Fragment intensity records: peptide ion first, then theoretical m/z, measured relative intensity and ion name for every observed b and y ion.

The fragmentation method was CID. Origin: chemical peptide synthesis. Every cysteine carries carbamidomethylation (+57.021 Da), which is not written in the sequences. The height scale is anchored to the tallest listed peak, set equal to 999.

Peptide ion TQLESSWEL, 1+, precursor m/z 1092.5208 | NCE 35
[343.20, 57] = b3;
[447.22, 19] = y3;
[472.24, 149] = b4;
[534.26, 8] = y4;
[559.27, 99] = b5;
[621.29, 89] = y5;
[646.30, 136] = b6;
[750.33, 104] = y6;
[832.38, 517] = b7;
[863.41, 251] = y7;
[961.43, 999] = b8;
[991.47, 5] = y8

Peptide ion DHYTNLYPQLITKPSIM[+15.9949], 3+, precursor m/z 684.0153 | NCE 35
[253.09, 18] = b2;
[259.11, 7] = b4++;
[279.14, 29] = y2;
[296.16, 11] = y5++;
[316.13, 7] = b5++;
[366.17, 14] = y3;
[403.23, 46] = y7++;
[416.16, 10] = b3;
[454.20, 63] = b7++;
[459.77, 30] = y8++;
[463.22, 171] = y4;
[502.73, 50] = b8++;
[517.20, 56] = b4;
[523.80, 74] = y9++;
[566.76, 172] = b9++;
[572.33, 999] = y10++;
[591.32, 277] = y5;
[623.30, 646] = b10++;
[631.25, 56] = b5;
[653.86, 155] = y11++;
[679.84, 2] = b11++;
[692.36, 301] = y6;
[710.40, 40] = y12++;
[730.36, 242] = b12++;
[744.33, 148] = b6;
[767.42, 23] = y13++;
[794.41, 252] = b13++;
[805.45, 335] = y7;
[842.94, 24] = b14++;
[886.45, 75] = b15++;
[899.48, 22] = y15++;
[907.39, 559] = b7;
[918.53, 84] = y8;
[943.00, 172] = b16++;
[968.01, 20] = y16++;
[1004.45, 18] = b8;
[1046.59, 39] = y9;
[1132.51, 57] = b9;
[1143.64, 40] = y10;
[1245.59, 37] = b10;
[1358.67, 4] = b11;
[1459.72, 2] = b12

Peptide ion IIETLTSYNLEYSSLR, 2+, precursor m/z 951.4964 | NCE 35
[288.20, 17] = y2;
[356.22, 50] = b3;
[375.24, 147] = y3;
[457.27, 109] = b4;
[462.27, 389] = y4;
[491.25, 21] = y8++;
[570.35, 187] = b5;
[616.30, 7] = y10++;
[625.33, 560] = y5;
[671.40, 147] = b6;
[723.37, 74] = y12++;
[754.37, 441] = y6;
[758.43, 100] = b7;
[773.89, 67] = y13++;
[838.41, 225] = y14++;
[867.46, 229] = y7;
[894.95, 50] = y15++;
[921.49, 261] = b8;
[981.50, 719] = y8;
[1035.54, 80] = b9;
[1144.56, 518] = y9;
[1148.62, 192] = b10;
[1231.60, 618] = y10;
[1277.66, 197] = b11;
[1332.64, 999] = y11;
[1440.73, 116] = b12;
[1445.73, 80] = y12;
[1527.76, 82] = b13;
[1546.77, 113] = y13;
[1614.79, 13] = b14;
[1675.82, 40] = y14;
[1727.87, 32] = b15;
[1788.90, 1] = y15

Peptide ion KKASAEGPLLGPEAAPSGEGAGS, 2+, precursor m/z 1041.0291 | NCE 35
[291.13, 1] = y4;
[328.23, 7] = b3;
[415.27, 8] = b4;
[420.17, 7] = y5;
[477.19, 22] = y6;
[486.30, 23] = b5;
[564.23, 13] = y7;
[575.33, 4] = b12++;
[615.35, 133] = b6;
[661.28, 783] = y8;
[672.37, 47] = b7;
[675.37, 6] = b14++;
[710.89, 19] = b15++;
[732.32, 193] = y9;
[759.42, 9] = b16++;
[769.42, 17] = b8;
[803.35, 88] = y10;
[831.45, 37] = b18++;
[882.50, 189] = b9;
[895.97, 349] = b19++;
[924.48, 154] = b20++;
[932.40, 5] = y11;
[960.00, 422] = b21++;
[976.98, 12] = y22++;
[988.51, 280] = b22++;
[995.59, 912] = b10;
[1029.45, 107] = y12;
[1052.61, 158] = b11;
[1086.47, 600] = y13;
[1149.66, 12] = b12;
[1199.55, 135] = y14;
[1278.71, 162] = b13;
[1312.64, 7] = y15;
[1349.74, 256] = b14;
[1409.69, 79] = y16;
[1420.78, 999] = b15;
[1466.71, 207] = y17;
[1517.83, 15] = b16;
[1595.75, 27] = y18;
[1604.86, 33] = b17;
[1661.89, 21] = b18;
[1666.79, 16] = y19;
[1753.82, 16] = y20;
[1790.93, 4] = b19;
[1824.86, 13] = y21;
[1952.96, 3] = y22

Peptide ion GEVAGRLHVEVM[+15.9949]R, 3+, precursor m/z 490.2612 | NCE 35
[175.12, 9] = y1;
[187.07, 142] = b2;
[211.12, 3] = y3++;
[275.64, 1] = y4++;
[285.65, 5] = b6++;
[286.14, 89] = b3;
[322.15, 16] = y2;
[325.17, 38] = y5++;
[342.20, 2] = b7++;
[357.18, 43] = b4;
[393.70, 33] = y6++;
[410.72, 193] = b8++;
[414.20, 24] = b5;
[421.22, 55] = y3;
[450.24, 24] = y7++;
[460.26, 170] = b9++;
[524.78, 99] = b10++;
[528.29, 19] = y8++;
[550.27, 139] = y4;
[556.80, 470] = y9++;
[570.30, 11] = b6;
[574.31, 9] = b11++;
[592.32, 644] = y10++;
[641.86, 999] = y11++;
[647.83, 37] = b12++;
[649.33, 126] = y5;
[683.38, 25] = b7;
[706.38, 4] = y12++;
[786.39, 10] = y6;
[820.44, 43] = b8;
[899.48, 6] = y7;
[919.51, 1] = b9;
[1048.55, 1] = b10

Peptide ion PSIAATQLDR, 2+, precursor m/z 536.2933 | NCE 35
[175.12, 86] = y1;
[185.09, 154] = b2;
[290.15, 92] = y2;
[298.18, 194] = b3;
[352.19, 12] = y6++;
[369.21, 243] = b4;
[387.71, 7] = y7++;
[403.23, 126] = y3;
[440.25, 176] = b5;
[444.25, 67] = y8++;
[487.77, 20] = y9++;
[531.29, 110] = y4;
[541.30, 5] = b6;
[632.34, 650] = y5;
[669.36, 50] = b7;
[703.37, 831] = y6;
[774.41, 999] = y7;
[782.44, 51] = b8;
[887.49, 475] = y8;
[897.47, 125] = b9;
[974.53, 225] = y9